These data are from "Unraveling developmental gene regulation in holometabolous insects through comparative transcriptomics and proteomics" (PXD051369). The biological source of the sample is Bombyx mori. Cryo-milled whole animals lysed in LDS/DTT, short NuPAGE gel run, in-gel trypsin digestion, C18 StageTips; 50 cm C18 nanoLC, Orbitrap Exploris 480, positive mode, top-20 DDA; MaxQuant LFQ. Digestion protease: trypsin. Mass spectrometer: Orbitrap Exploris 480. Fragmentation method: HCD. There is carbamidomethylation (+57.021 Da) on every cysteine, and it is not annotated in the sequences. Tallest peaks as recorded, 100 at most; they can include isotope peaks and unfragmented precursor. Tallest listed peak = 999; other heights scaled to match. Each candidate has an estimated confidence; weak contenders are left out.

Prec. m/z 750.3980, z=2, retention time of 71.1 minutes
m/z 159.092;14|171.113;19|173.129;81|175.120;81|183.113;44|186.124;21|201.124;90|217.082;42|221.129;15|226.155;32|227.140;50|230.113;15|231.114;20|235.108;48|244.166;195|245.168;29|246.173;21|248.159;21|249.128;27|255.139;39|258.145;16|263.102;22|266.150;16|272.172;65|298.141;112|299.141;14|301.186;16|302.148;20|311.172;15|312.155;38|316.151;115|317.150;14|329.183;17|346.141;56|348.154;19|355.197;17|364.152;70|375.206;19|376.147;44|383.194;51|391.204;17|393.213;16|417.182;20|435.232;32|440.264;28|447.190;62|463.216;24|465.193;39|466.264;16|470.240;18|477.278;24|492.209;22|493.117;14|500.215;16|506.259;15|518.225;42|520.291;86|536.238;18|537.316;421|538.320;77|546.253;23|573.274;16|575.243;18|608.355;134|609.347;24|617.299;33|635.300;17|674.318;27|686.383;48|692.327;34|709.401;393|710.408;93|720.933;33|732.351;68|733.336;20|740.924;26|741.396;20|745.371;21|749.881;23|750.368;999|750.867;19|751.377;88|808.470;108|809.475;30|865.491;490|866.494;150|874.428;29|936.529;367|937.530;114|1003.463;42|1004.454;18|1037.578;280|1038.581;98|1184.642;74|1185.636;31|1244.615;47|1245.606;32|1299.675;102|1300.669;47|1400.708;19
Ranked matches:
#1 VTDFTAGVTAPPAPR [99%]
PTMs: none; Bond coverage: 13 of 14; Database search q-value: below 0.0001; Measured neutral mass: 1498.781 Da; Residues the ladder does not order: P12-A13
What each peak is: y1 = 175.12; y2 = 272.17; y4 = 440.26; y5 = 537.32; y6 = 608.36; y7 = 709.40; y8 = 808.47; y9 = 865.49; y10 = 936.53; y11 = 1037.58; y12 = 1184.64; y13 = 1299.68; y14 = 1400.71; b2 = 201.12; b3 = 316.15; b4 = 463.22; b6 = 635.30; b7 = 692.33; y5-NH3 = 520.29; b2-H2O = 183.11; b3-H2O = 298.14; b5-H2O = 546.25; b6-H2O = 617.30; b7-H2O = 674.32; b9-H2O = 874.43; a2 = 173.13; parent-H2O^2+ = 741.40; internal TD = 217.08; internal TAG = 230.11; internal DF-CO = 235.11; internal GVT = 258.15; internal DF = 263.10; internal APP = 266.15; internal TAGV = 329.18; internal TDF-H2O = 346.14; internal TDF = 364.15; b3-H2O M+1 = 299.14; y5 M+1 = 538.32; y7 M+1 = 710.41; y8 M+1 = 809.48; y9 M+1 = 866.49; y10 M+1 = 937.53; y11 M+1 = 1038.58; y12 M+1 = 1185.64; y13 M+1 = 1300.67